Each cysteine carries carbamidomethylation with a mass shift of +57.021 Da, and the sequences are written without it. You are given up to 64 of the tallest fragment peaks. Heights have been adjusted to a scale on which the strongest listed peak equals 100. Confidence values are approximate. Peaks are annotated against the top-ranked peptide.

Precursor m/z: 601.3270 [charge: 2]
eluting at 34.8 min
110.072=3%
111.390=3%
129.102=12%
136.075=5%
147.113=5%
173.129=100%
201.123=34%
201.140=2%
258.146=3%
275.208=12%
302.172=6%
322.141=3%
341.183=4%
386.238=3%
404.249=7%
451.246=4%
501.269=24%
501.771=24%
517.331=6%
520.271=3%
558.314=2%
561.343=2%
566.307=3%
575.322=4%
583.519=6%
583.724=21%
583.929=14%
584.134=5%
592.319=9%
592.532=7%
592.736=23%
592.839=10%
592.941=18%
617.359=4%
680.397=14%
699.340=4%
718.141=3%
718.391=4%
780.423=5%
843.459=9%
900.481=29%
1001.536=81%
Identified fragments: 147.113 is y1 +K | 275.208 is y2 +K | 404.249 is y3 +E | 517.331 is y4 +L | 680.397 is y5 +Y | 843.459 is y6 +Y | 900.481 is y7 +G | 1001.536 is y8 +T | 501.269 is y8 2+ | 201.123 is b2 +SI | 302.172 is b3 +T | 129.102 is y1-H2O | 386.238 is y3-H2O | 341.183 is b4-H2O | 173.129 is a2 | 592.319 is parent-H2O 2+ | 258.146 is internal EK | 322.141 is internal TGY | 136.075 is imm(Y) | 501.771 is y8 2+ isotope
Candidates, best first:
* SITGYYLEKK - 99%
Molecular formula: C56H88N12O17 | Calculated mass: 1200.6390 Da | Mass error: +0.3 ppm | Bonds covered: 8 of 9 | Source protein: Titin (Ttn, A2ASS6) | Residues: 20215-20224 | Protein's organism: Mus musculus | Measured neutral mass: 1200.639 Da

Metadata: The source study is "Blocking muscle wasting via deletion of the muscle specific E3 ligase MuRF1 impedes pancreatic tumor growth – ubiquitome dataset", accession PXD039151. In terms of species, the sample is from Mus musculus. The sample: material: tibialis anterior muscle (pooled); extract: diGly (K-ε-GG) ubiquitin remnant peptide enrichment. Protease for the digest: trypsin. Tandem mass spectra were obtained on Orbitrap Fusion Lumos by means of HCD fragmentation.